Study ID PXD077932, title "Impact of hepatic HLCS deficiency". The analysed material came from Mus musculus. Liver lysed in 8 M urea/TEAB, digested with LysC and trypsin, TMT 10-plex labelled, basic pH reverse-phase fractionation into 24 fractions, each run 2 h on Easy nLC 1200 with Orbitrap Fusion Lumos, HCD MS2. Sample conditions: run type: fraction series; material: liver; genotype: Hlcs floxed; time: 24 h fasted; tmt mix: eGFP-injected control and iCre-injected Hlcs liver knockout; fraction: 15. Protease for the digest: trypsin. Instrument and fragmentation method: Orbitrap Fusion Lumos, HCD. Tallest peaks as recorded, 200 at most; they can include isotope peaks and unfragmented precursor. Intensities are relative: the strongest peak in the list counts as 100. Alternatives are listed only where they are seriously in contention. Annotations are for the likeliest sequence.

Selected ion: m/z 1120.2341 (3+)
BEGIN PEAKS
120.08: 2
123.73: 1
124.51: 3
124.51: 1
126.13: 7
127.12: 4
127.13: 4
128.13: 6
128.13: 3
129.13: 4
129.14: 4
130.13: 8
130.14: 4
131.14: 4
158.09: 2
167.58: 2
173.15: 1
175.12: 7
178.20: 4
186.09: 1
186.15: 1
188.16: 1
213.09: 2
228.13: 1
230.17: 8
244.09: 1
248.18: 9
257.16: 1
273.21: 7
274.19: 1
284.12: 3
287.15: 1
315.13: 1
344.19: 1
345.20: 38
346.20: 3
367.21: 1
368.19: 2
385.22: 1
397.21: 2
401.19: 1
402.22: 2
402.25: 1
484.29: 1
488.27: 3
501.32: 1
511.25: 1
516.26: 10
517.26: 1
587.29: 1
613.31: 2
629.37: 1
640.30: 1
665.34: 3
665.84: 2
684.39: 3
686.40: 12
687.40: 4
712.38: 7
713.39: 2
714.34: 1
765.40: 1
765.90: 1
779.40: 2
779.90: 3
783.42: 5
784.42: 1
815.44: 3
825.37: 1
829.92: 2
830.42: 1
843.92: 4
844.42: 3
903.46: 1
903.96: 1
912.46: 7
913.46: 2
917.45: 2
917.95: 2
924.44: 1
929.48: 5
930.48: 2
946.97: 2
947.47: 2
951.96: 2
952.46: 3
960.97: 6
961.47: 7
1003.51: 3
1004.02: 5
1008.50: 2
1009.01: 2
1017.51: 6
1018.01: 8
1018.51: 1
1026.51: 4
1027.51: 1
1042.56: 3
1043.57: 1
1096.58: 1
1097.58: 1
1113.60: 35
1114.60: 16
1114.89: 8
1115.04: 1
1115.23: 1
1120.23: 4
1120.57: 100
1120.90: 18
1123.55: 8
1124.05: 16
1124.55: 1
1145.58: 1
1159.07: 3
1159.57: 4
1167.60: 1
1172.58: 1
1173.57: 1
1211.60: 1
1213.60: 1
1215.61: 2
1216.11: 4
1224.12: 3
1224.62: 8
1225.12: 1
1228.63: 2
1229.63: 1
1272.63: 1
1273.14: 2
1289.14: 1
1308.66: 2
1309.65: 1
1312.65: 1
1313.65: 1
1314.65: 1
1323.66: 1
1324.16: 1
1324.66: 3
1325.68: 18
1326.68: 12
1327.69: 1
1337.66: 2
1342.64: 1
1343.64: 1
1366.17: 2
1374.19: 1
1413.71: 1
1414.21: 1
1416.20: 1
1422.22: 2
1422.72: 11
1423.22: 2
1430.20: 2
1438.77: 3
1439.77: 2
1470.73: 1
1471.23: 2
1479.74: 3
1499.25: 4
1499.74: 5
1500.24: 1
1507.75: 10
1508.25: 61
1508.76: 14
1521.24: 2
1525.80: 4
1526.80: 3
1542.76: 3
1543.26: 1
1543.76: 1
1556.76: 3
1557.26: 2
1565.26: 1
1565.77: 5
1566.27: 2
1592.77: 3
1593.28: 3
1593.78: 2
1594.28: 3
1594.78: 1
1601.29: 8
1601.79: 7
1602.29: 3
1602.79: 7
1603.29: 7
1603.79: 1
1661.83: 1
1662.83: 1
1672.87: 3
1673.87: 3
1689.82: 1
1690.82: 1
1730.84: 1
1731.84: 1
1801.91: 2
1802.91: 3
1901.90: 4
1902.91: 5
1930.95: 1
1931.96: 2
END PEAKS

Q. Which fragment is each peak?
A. 175.12 (y1), 274.19 (y2), 402.25 (y3), 501.32 (y4), 629.37 (y5), 686.40 (y6), 815.44 (y7), 929.48 (y8), 1042.56 (y9), 1113.60 (y10), 1228.63 (y11), 1325.68 (y12), 1438.77 (y13), 1525.80 (y14), 1672.87 (y15), 1801.91 (y16), 1930.95 (y17), 1224.12 (y21++), 1422.22 (y25++), 1507.75 (y27++), 345.20 (b1), 402.22 (b2), 516.26 (b3), 613.31 (b4), 712.38 (b5), 783.42 (b6), 912.46 (b7), 1026.51 (b8), 1173.57 (b9), 665.34 (b10++), 779.40 (b12++), 843.92 (b13++), 917.45 (b14++), 960.97 (b15++), 1017.51 (b16++), 1123.55 (b18++), 1159.07 (b19++), 1215.61 (b20++), 1272.63 (b21++), 158.09 (y1-NH3), 257.16 (y2-NH3), 385.22 (y3-NH3), 484.29 (y4-NH3), 1096.58 (y10-NH3), 1211.60 (y11-NH3), 1308.66 (y12-NH3), 1413.71 (y25-NH3++), 1499.25 (y27-NH3++), 1008.50 (b8-H2O), 1312.65 (b10-NH3), 1902.91 (b15-H2O), 951.96 (b15-H2O++), 1115.04 (b18-NH3++), 1470.73 (b25-NH3++), 488.27 (a3), 684.39 (a5), 1145.58 (a9), 1120.23 (precursor+++), 186.09 (internal-GQ), 213.09 (internal-PD), 228.13 (internal-LN), 244.09 (internal-EN), 284.12 (internal-PDA), 315.13 (internal-AEN), 368.19 (internal-GNPV), 397.21 (internal-PVAE), 511.25 (internal-PVAEN), 640.30 (internal-PDALNE), 120.08 (imm. F), 230.17 (cleaved tag), 126.13 (tag reporter), 127.12 (tag reporter), 127.13 (tag reporter), 128.13 (tag reporter), 128.13 (tag reporter), 129.13 (tag reporter), 129.14 (tag reporter), 130.13 (tag reporter), 130.14 (tag reporter), 131.14 (tag reporter), 346.20 (b1 13C), 517.26 (b3 13C), 665.84 (b10++ 13C), 687.40 (y6 13C), 713.39 (b5 13C), 779.90 (b12++ 13C), 784.42 (b6 13C), 844.42 (b13++ 13C), 913.46 (b7 13C), 917.95 (b14++ 13C), 930.48 (y8 13C), 952.46 (b15-H2O++ 13C), 961.47 (b15++ 13C), 1018.01 (b16++ 13C), 1018.51 (b16++ 13C2), 1027.51 (b8 13C), 1043.57 (y9 13C), 1097.58 (y10-NH3 13C), 1114.60 (y10 13C), 1124.05 (b18++ 13C), 1124.55 (b18++ 13C2), 1159.57 (b19++ 13C), 1216.11 (b20++ 13C), 1224.62 (y21++ 13C), 1225.12 (y21++ 13C2), 1229.63 (y11 13C), 1273.14 (b21++ 13C), 1309.65 (y12-NH3 13C), 1313.65 (b10-NH3 13C), 1314.65 (b10-NH3 13C2), 1326.68 (y12 13C), 1327.69 (y12 13C2), 1414.21 (y25-NH3++ 13C), 1439.77 (y13 13C), 1471.23 (b25-NH3++ 13C), 1499.74 (y27-NH3++ 13C), 1500.24 (y27-NH3++ 13C2), 1526.80 (y14 13C), 1673.87 (y15 13C), 1802.91 (y16 13C), 1931.96 (y17 13C)

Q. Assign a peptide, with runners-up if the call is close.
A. [TMT6plex]-N[Deamidated]GNPVAENFRVEEFSLPDALNEGQVQVR (99%)

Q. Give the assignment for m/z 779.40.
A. m/z 779.40 = b12++; the first 12 residues (NGNPVAENFRVE), charge 2+.

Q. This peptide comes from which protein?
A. Prostaglandin reductase 2 (Ptgr2, Q8VDQ1), residues 15 to 42.